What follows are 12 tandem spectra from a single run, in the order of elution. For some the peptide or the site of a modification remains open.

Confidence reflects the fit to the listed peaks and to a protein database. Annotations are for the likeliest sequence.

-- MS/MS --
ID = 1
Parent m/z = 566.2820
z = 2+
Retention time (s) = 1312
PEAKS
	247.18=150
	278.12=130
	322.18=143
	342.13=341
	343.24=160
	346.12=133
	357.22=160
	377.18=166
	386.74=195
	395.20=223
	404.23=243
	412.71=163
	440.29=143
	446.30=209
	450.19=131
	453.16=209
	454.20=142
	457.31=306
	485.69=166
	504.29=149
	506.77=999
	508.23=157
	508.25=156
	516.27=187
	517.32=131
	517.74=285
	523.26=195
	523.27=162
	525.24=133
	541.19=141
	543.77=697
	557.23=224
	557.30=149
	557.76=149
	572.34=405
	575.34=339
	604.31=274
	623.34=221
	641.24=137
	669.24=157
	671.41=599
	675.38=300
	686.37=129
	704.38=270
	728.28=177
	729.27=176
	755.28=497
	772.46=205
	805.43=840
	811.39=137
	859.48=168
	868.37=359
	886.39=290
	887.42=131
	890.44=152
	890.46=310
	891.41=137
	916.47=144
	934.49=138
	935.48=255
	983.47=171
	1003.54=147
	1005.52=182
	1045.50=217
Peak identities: 342.13 internal E(-18.01)TE; 446.30 y4; 557.23 b5; 557.76 prec-NH3++; 575.34 y5; 669.24 b6-NH3; 686.37 y6-H2O; 704.38 y6; 755.28 b7-H2O; 805.43 y7; 868.37 b8-H2O; 886.39 b8; 916.47 y8
Assignment: NTE(-18.01)TEESLVK
P(correct): 0.50
Other candidates: NT(-18.01)ETEESLVK (confidence 0.35)
The doubt is over which residue is modified.

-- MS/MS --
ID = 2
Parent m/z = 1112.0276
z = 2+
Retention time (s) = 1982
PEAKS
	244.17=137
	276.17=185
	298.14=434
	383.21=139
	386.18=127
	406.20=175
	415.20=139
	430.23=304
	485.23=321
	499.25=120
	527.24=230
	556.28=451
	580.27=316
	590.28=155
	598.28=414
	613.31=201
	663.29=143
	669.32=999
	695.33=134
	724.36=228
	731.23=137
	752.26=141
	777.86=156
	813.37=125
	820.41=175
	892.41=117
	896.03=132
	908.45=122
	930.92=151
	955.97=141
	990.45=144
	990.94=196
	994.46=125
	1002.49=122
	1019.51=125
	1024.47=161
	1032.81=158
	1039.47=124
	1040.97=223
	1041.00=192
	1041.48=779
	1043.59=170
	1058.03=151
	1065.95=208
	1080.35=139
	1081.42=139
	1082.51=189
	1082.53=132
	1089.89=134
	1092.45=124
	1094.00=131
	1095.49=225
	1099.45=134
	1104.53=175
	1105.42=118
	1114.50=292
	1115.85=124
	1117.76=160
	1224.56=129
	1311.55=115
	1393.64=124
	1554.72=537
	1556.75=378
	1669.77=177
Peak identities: 244.17 y2; 298.14 internal PAE; 430.23 y4; 499.25 a6; 527.24 b6; 580.27 b7-H2O; 598.28 b7; 669.32 b8; 777.86 y15++; 892.41 y18++; 908.45 b11; 990.45 b21++; 1041.00 y21++; 1554.72 y15
Assignment: AAPAESAAPAAGEEPSKEEGEPK
P(correct): 0.80

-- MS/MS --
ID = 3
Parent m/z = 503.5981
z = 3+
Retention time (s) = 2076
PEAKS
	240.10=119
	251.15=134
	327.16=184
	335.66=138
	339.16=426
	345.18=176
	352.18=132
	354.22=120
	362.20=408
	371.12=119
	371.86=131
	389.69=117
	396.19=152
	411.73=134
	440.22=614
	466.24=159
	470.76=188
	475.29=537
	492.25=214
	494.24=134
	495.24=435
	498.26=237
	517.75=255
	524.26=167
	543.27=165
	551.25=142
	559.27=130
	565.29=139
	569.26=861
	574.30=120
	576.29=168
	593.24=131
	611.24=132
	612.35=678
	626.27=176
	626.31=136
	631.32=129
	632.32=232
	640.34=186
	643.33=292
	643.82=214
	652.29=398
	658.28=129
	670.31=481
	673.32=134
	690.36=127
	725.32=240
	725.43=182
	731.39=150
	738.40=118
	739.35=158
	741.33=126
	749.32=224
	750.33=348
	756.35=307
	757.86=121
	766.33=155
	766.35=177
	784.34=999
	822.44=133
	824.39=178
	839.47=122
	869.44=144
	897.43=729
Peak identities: 339.16 b3-H2O; 345.18 y3-NH3; 354.22 y6-H2O++; 362.20 y3; 411.73 y7-NH3++; 440.22 b4-H2O; 466.24 internal TNLH; 470.76 y8++; 475.29 y4; 517.75 b9++; 551.25 b5-H2O; 565.29 b10-H2O++; 569.26 b5; 574.30 b10++; 612.35 y5; 631.32 b11++; 652.29 b6-H2O; 670.31 b6; 673.32 b12-NH3++; 725.43 y6; 756.35 a7; 766.33 b7-H2O; 784.34 b7; 822.44 y7-NH3; 839.47 y7; 869.44 a8; 897.43 b8
Assignment: QLDTE(-18.01)TNLHLNTK
P(correct): 0.30
Other candidates: QLDT(-18.01)ETNLHLNTK (confidence 0.30); QLD(-18.01)TETNLHLNTK (confidence 0.20); QLDTET(-18.01)NLHLNTK (confidence 0.05)
The doubt is over which residue is modified.

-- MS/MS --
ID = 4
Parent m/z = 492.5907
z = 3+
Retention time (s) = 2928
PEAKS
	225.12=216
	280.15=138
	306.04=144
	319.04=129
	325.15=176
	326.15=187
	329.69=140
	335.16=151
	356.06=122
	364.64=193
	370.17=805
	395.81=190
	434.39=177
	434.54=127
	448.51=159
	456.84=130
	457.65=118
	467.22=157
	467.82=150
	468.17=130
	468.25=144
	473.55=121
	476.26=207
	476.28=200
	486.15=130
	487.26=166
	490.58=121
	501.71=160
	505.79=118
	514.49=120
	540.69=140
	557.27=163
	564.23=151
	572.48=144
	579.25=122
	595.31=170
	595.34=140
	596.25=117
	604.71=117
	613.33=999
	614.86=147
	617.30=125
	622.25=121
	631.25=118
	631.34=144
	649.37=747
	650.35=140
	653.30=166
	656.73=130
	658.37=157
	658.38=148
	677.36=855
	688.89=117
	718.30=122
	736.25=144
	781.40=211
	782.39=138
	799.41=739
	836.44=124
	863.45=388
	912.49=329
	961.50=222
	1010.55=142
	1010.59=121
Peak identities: 370.17 b4; 467.22 b5; 476.28 y4; 595.31 y10++; 613.33 y5; 631.34 internal PPIWH; 677.36 b7; 781.40 y6-H2O; 782.39 y6-NH3; 799.41 y6; 863.45 b8; 912.49 y7
Assignment: QGTT(-18.01)PPIWHLTDK
P(correct): 0.50
Other candidates: QGT(-18.01)TPPIWHLTDK (confidence 0.35)
The doubt is over which residue is modified.

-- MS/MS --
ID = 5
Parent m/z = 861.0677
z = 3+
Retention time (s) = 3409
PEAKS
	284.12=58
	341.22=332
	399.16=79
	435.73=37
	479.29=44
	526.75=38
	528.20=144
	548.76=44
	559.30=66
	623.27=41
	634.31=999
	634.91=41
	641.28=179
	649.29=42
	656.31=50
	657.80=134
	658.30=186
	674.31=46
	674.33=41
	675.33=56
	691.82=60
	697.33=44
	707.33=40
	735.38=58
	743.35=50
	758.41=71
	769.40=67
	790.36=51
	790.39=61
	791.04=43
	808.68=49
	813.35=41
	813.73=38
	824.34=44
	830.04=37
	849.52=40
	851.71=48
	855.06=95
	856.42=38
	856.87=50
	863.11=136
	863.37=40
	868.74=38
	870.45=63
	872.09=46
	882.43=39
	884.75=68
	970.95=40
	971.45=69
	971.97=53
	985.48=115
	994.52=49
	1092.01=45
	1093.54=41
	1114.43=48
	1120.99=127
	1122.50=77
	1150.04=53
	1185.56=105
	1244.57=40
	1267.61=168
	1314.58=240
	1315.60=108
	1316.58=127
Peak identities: 284.12 b3; 341.22 y3; 435.73 y7++; 526.75 b10++; 528.20 b5; 548.76 y9-NH3++; 623.27 b6-H2O; 634.31 y11++; 641.28 b6; 649.29 b12-NH3++; 657.80 b12++; 658.30 b12++ 13C; 691.82 y12++; 697.33 b13-H2O++; 769.40 y6; 790.36 b15-NH3++; 855.06 prec-H2O+++; 870.45 y7; 970.95 y17++; 971.45 y17++ 13C; 985.48 y8; 1092.01 y19++; 1120.99 b20++; 1267.61 y11; 1314.58 b12
Assignment: PDADELPKGEFDPGQDTYQHPPK
P(correct): 0.99
PTMs: none
Formula: C114H165N29O40
Mass error: +1.7 ppm
Backbone bonds with an ion: 11 of 22
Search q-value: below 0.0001
Cleavage: one end was not made by the enzyme
Residues whose order the peaks leave open: P1-A3, P7-E10, P13-Q15, Y18-H20, P21-K23

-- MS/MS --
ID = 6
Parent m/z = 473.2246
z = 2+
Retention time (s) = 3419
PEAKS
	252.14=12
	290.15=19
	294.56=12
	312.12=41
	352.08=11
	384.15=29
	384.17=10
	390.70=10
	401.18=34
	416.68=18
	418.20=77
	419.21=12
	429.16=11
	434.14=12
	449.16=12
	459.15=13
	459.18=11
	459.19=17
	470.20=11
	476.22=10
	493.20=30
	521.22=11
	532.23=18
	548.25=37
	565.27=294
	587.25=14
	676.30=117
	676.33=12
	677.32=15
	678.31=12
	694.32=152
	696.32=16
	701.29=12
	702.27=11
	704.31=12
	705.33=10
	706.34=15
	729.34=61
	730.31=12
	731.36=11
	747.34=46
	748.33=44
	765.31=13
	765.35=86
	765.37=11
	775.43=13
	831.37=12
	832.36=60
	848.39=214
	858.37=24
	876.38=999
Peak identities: none made
Assignment: unknown

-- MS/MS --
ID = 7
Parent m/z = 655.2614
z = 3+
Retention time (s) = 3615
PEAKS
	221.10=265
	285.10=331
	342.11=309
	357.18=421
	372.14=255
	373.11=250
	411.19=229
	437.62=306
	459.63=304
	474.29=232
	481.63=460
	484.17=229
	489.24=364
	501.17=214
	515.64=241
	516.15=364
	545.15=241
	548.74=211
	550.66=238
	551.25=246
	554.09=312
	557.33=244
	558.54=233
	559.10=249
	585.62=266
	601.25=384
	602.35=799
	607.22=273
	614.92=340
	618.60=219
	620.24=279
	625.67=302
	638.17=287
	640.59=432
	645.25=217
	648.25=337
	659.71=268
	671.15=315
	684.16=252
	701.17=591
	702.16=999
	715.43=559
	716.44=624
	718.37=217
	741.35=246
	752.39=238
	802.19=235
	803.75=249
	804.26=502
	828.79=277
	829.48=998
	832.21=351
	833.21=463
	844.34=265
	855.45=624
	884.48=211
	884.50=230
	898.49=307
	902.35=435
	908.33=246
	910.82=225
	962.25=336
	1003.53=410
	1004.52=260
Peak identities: 285.10 b2; 357.18 internal LNE; 372.14 b3; 554.09 b4; 602.35 y5; 701.17 b5; 715.43 y6; 829.48 y7; 832.21 b6; 1003.53 y8
Assignment: HM(+15.99)SEFMEC(+71.04)NLNELVK with an iron(III) ion in place of three protons (+52.911 Da) (unlocalised)
P(correct): 0.85

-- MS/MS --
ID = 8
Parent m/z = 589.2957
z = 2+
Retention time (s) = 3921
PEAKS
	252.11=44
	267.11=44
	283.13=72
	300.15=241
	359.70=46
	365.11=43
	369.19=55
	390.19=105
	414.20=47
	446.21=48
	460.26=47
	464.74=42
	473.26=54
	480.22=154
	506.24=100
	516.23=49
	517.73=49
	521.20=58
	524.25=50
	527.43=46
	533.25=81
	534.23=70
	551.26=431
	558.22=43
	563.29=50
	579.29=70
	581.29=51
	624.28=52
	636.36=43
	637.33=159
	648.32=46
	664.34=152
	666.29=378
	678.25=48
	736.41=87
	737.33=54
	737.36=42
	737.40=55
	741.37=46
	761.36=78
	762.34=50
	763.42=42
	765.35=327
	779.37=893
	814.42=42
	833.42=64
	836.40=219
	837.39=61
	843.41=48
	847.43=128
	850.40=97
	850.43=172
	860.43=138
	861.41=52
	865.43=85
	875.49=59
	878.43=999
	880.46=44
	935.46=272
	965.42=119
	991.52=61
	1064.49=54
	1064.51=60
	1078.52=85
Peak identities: none made
Assignment: unidentified

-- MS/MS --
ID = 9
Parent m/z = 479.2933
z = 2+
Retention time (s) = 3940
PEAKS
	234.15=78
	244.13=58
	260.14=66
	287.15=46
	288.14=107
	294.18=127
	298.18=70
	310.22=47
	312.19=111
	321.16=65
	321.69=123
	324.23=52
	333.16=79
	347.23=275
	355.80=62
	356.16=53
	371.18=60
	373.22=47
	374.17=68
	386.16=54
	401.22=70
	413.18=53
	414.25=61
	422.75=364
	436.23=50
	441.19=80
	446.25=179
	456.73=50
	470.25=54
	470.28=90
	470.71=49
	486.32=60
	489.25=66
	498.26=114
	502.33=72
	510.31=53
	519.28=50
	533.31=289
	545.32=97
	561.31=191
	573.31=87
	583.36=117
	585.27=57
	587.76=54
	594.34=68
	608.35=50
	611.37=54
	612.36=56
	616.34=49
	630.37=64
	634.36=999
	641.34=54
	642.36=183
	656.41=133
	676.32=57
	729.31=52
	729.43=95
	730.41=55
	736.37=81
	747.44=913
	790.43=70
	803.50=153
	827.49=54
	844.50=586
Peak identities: 234.15 y2; 288.14 internal TW; 294.18 internal PLT-H2O; 312.19 internal PLT; 324.23 b3; 347.23 y3; 401.22 internal LTW; 422.75 y7++; 470.28 prec-H2O++; 533.31 y4; 616.34 y5-H2O; 634.36 y5; 729.43 y6-H2O; 730.41 y6-NH3; 747.44 y6; 844.50 y7
Assignment: LPLTWLSK
P(correct): 0.99
PTMs: none
Formula: C47H76N10O11
Mass error: +2.7 ppm
Backbone bonds with an ion: 6 of 7
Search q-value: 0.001
Cleavage: one end was not made by the enzyme
Residues whose order the peaks leave open: S7-K8

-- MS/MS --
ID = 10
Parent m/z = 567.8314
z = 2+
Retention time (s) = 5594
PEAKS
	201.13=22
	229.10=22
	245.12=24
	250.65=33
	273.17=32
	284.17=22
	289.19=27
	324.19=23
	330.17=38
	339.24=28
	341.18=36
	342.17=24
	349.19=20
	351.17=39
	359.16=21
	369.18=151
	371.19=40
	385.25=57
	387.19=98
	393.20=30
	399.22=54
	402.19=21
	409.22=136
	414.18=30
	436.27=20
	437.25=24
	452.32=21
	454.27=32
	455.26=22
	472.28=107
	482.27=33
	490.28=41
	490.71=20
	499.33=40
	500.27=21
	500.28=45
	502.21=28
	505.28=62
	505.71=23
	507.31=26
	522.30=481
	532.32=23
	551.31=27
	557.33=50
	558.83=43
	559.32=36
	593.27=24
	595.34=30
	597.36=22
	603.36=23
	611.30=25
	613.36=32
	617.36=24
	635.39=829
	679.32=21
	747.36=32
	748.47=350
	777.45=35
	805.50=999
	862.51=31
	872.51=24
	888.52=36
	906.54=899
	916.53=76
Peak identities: 245.12 y2-NH3; 330.17 b3; 369.18 b4-H2O; 385.25 internal LTGL; 387.19 b4; 409.22 y3; 472.28 a5; 482.27 b5-H2O; 500.27 b5; 505.28 y4-NH3; 522.30 y4; 558.83 prec-H2O++; 559.32 prec-NH3++; 595.34 b6-H2O; 613.36 b6; 635.39 y5; 748.47 y6; 805.50 y7; 888.52 y8-H2O; 906.54 y8
Assignment: DLTGLLLFSR
P(correct): 0.99
PTMs: none
Formula: C52H87N13O15
Mass error: +3.3 ppm
Backbone bonds with an ion: 6 of 9
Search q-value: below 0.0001
Cleavage: one end was not made by the enzyme
Residues whose order the peaks leave open: D1-L2, F8-R10

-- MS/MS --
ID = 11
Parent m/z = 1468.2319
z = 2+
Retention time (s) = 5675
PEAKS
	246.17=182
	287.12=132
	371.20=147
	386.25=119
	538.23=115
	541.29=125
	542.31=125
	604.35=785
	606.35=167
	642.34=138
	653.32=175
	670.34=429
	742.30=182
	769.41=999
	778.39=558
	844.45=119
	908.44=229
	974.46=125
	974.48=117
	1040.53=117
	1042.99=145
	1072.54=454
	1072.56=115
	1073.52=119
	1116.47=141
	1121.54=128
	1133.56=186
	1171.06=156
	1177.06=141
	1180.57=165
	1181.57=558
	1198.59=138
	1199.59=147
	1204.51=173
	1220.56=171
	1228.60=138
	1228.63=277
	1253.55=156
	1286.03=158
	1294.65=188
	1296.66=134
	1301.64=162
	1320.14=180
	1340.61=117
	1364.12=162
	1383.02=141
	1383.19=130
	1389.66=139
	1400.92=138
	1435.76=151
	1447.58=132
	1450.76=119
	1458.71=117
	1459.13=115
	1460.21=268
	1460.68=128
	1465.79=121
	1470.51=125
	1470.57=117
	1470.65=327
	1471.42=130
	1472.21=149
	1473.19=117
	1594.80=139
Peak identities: none made
Assignment: not identified

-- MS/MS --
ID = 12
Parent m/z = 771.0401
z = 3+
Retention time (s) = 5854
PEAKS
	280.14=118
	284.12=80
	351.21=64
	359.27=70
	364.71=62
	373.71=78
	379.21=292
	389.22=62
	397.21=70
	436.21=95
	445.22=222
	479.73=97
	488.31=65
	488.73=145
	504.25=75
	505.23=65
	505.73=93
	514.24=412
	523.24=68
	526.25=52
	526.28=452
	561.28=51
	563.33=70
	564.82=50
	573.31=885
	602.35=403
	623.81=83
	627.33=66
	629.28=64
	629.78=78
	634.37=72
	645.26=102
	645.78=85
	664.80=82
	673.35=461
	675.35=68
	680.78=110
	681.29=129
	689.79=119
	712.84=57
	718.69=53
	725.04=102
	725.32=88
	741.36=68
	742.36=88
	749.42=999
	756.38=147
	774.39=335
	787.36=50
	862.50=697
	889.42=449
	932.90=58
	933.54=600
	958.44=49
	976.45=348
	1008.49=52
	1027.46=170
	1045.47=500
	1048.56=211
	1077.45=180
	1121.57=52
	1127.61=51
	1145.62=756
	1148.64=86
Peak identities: 280.14 b3; 359.27 y3; 379.21 b4; 436.21 b8-H2O++; 445.22 b8++; 479.73 b9-H2O++; 488.31 y4; 488.73 b9++; 504.25 internal LFNE; 526.28 b5; 602.35 y5; 673.35 b6; 680.78 b12-H2O++; 681.29 b12-H2O++ 13C; 689.79 b12++; 725.32 b13++; 749.42 y6; 756.38 b7-H2O; 774.39 b7; 862.50 y7; 889.42 b8; 933.54 y8; 958.44 b9-H2O; 976.45 b9; 1048.56 y9
Assignment: AAHVFFTDSC(+71.04)P(+15.99)DALFNELVK
P(correct): 0.65

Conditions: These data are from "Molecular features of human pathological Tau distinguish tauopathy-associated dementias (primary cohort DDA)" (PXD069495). Sample organism: Homo sapiens. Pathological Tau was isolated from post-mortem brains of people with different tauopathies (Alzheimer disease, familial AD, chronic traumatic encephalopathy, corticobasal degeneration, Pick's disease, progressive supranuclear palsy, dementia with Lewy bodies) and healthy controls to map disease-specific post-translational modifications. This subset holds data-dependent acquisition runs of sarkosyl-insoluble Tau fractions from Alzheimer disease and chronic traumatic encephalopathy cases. Conditions of this sample: material: cerebral cortex; clinical group: chronic traumatic encephalopathy; extract: sarkosyl-insoluble fraction. Protease: trypsin. The experiment used timsTOF Pro as its mass spectrometer.